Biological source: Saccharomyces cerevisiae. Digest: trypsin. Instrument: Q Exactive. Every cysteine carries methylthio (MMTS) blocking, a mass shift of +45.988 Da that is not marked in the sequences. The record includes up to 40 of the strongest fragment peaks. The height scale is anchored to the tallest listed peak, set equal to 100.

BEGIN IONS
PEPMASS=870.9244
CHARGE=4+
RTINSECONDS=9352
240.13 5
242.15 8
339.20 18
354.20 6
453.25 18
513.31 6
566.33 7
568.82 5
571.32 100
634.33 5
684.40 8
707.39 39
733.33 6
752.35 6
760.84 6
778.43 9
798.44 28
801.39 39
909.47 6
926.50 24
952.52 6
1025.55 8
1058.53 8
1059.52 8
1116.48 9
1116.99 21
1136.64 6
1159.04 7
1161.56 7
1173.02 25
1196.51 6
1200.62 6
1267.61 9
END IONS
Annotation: y5+ = 571.32, y6+ +I = 684.40, y7+ +N = 798.44, y8+ +Q = 926.50, y10+ +PL = 1136.64, y10++ = 568.82, b19++ = 1116.48, b20++ +L = 1173.02, y8-NH3+ = 909.47, int LQ = 242.15, int PLQ = 339.20, int PLQN = 453.25, int PLQNI = 566.33, b19++ isotope = 1116.99
Putative peptide: SSTQDHYDVFWATQHEIEGLPLQNIPLGER
Probability: 60%
Alternative assignments: something else (40%)